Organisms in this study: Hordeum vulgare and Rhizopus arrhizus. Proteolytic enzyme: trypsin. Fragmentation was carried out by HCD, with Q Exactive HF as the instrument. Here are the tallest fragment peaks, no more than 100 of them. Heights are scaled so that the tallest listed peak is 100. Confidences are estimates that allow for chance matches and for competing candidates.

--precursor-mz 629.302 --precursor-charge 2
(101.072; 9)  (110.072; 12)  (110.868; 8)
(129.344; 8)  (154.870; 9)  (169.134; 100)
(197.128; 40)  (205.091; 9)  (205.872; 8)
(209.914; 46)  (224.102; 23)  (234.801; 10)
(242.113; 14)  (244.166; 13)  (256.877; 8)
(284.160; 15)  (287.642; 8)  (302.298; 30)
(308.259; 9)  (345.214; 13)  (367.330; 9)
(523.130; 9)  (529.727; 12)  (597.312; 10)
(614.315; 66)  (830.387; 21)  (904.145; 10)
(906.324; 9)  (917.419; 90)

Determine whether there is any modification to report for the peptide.
Nope.

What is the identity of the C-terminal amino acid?
Lysine [K].

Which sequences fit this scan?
{"GSPVSSEPGDTPK": 0.99}

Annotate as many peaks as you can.
917.419 is y9, 614.315 is y6, 224.102 is b3-H2O, 830.387 is y8, 284.160 is int(SPV), 242.113 is b3, 345.214 is y3, 244.166 is y2